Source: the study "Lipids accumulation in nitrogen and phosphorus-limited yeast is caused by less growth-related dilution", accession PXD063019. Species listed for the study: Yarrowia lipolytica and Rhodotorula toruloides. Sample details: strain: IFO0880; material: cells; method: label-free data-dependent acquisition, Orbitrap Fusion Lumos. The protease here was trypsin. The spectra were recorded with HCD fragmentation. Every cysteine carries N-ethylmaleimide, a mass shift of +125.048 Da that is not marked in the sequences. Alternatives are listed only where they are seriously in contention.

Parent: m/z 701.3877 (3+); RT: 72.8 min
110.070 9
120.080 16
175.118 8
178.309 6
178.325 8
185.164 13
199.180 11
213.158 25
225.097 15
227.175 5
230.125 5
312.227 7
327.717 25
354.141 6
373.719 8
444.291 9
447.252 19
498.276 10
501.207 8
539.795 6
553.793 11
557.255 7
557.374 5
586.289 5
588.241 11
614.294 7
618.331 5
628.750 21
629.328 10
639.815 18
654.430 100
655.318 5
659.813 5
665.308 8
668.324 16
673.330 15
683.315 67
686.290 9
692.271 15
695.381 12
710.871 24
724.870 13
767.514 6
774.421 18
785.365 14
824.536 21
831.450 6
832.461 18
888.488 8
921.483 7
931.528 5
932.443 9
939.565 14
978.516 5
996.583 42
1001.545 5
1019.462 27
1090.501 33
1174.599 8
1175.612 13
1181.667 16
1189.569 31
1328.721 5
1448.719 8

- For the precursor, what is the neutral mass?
  (m/z − 1.00728) × 3 = 2101.141 Da.

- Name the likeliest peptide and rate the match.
  - RGKFEGVFGQGDGLPLGLVR - 0.99

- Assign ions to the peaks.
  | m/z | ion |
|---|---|
| 120.080 | Imm-F |
| 175.118 | y1 |
| 185.164 | int. LV-CO |
| 213.158 | int. LV |
| 327.717 | y6(2+) |
| 444.291 | y4 |
| 553.793 | b10(2+) |
| 557.374 | y5 |
| 618.331 | b5 |
| 639.815 | b12(2+) |
| 654.430 | y6 |
| 659.813 | b13-NH3(2+) |
| 668.324 | b13(2+) |
| 695.381 | p-H2O(3+) |
| 724.870 | b14(2+) |
| 767.514 | y7 |
| 774.421 | b7 |
| 824.536 | y8 |
| 921.483 | b8 |
| 939.565 | y9 |
| 978.516 | b9 |
| 996.583 | y10 |
| 1181.667 | y12 |
| 1328.721 | y13 |
| 1448.719 | b14 |